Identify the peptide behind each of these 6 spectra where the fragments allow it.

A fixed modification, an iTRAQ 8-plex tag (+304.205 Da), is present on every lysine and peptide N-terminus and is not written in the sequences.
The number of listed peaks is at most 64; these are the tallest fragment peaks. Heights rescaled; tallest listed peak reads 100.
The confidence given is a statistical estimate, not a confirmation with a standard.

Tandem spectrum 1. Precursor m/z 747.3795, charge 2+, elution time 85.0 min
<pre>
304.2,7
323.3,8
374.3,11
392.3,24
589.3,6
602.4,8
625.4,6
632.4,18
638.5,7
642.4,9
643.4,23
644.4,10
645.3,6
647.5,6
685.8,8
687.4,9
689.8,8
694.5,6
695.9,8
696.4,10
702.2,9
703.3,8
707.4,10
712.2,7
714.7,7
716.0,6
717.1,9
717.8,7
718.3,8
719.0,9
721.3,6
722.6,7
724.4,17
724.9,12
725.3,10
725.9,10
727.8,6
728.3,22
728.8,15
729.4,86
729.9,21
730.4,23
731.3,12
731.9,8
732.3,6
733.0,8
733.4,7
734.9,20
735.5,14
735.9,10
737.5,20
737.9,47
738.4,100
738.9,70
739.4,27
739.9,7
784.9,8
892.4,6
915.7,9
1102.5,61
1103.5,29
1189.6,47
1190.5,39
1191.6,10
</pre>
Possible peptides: unidentified

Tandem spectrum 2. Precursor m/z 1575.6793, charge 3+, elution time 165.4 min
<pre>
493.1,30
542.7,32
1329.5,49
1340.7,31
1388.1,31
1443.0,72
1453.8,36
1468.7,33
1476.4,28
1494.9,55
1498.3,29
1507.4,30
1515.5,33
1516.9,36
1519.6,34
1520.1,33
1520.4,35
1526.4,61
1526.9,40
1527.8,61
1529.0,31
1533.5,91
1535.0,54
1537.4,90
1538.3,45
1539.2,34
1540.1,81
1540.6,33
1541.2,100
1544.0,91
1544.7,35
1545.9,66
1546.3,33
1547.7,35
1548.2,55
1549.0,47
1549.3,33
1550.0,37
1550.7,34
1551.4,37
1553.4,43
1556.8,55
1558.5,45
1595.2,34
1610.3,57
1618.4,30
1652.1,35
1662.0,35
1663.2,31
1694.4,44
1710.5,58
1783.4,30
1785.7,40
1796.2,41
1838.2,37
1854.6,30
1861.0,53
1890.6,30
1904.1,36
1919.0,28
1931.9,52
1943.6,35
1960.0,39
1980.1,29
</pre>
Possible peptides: no peptide assigned

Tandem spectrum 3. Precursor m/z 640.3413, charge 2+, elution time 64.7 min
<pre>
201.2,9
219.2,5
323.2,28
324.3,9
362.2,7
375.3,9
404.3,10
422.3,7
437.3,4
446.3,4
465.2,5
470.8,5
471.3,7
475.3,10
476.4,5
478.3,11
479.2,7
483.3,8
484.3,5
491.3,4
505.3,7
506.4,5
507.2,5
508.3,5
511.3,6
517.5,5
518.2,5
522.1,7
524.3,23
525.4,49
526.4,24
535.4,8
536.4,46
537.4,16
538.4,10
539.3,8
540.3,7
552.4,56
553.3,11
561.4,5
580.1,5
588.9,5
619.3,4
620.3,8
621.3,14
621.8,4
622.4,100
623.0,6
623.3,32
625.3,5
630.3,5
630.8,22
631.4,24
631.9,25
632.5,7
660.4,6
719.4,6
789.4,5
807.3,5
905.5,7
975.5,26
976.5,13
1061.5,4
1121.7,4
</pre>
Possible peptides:
1) GEEVGELSR [60%]
Assignments: b1 at 362.2; y3 at 375.3; b2 at 491.3; y5 at 561.4; b3 at 620.3; p-H2O++ at 631.4; y6 at 660.4; b4 at 719.4; y7 at 789.4; b6 at 905.5

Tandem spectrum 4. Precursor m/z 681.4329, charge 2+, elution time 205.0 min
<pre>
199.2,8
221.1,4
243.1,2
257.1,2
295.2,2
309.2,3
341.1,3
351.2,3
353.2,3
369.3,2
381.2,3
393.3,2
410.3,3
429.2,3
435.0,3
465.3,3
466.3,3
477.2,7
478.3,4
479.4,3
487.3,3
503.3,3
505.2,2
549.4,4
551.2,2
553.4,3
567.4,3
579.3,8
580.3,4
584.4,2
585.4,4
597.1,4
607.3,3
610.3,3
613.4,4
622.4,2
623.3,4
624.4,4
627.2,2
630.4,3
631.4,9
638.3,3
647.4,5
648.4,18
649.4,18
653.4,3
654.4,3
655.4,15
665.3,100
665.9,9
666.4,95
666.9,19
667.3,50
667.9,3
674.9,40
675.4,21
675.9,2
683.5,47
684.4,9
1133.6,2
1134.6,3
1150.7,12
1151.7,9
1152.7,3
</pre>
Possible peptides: unassigned

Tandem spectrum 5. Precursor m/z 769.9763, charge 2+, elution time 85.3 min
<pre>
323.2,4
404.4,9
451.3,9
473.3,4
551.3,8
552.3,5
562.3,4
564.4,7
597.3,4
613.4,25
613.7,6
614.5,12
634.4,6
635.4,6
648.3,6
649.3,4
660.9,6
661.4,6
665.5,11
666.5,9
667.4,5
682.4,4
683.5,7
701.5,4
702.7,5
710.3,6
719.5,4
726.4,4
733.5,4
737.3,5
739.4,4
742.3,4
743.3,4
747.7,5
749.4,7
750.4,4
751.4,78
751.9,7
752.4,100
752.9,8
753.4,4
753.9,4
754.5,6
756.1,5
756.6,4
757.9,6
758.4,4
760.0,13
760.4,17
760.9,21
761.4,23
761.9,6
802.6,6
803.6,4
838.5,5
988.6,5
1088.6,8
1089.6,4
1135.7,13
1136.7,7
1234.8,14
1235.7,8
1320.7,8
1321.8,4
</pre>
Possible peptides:
1) VFSVTHIK [85%]
Assignments: b1 at 404.4; y1 at 451.3; b2 at 551.3; y2 at 564.4; y3-H2O at 683.5; y3 at 701.5; b4-H2O at 719.5; b4 at 737.3; p-H2O++ at 760.9; y4 at 802.6; y4 M+1 at 803.6; b5 at 838.5; y6 at 988.6; b7 at 1088.6; b7 M+1 at 1089.6; y7 at 1135.7; y7 M+1 at 1136.7

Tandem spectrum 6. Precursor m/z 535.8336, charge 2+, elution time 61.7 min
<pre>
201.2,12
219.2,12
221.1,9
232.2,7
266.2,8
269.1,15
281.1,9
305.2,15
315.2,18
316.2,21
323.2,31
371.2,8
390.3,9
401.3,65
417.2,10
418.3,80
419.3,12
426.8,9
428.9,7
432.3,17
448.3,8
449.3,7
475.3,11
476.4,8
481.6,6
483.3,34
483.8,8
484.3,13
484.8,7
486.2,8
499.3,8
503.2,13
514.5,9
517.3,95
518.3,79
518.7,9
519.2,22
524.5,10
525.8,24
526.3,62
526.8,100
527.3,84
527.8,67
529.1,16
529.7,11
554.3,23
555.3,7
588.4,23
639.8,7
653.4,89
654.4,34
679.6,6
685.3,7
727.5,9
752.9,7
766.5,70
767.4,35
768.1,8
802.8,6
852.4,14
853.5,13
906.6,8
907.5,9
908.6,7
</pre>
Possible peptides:
1) IVAPPGGR [65%]
Assignments: y2 at 232.2; a1 at 390.3; b1 at 418.3; b1 M+1 at 419.3; y5 at 483.3; b2-H2O at 499.3; b2 at 517.3; p-H2O++ at 526.8; y6 at 554.3; y6 M+1 at 555.3; b3 at 588.4; y7 at 653.4; y7 M+1 at 654.4

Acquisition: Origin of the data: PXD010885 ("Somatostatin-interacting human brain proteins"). Taxon: Homo sapiens. Affinity capture interactome study identifying human brain proteins that bind somatostatin. Biotinylated SST28, SST14 and a truncated control peptide (SST14Δ7–10) were used as baits on streptavidin beads with frontal lobe extracts from three non-dementia brains; eluates were iTRAQ 8-plex labelled and pooled for relative quantitation. Streptavidin bead capture with biotinylated SST baits, acidic elution, TCEP reduction, 4-vinylpyridine alkylation, trypsin digestion, iTRAQ 8-plex labelling, pooled; C18 or high pH fractionation; nanoLC C18 on Orbitrap Fusion, SPS-MS3 (CID MS2, HCD MS3). Sample details: material: brain frontal lobe extract; clinical group: non-dementia postmortem; extract: streptavidin affinity capture eluate with biotinylated somatostatin peptide baits; mixed baits: SST28, SST14, SST14Δ7–10 control. Proteins were cut into peptides with trypsin. Run on Orbitrap Fusion ETD, fragmented with CID. Expect fragment mass errors of up to 0.5 m/z.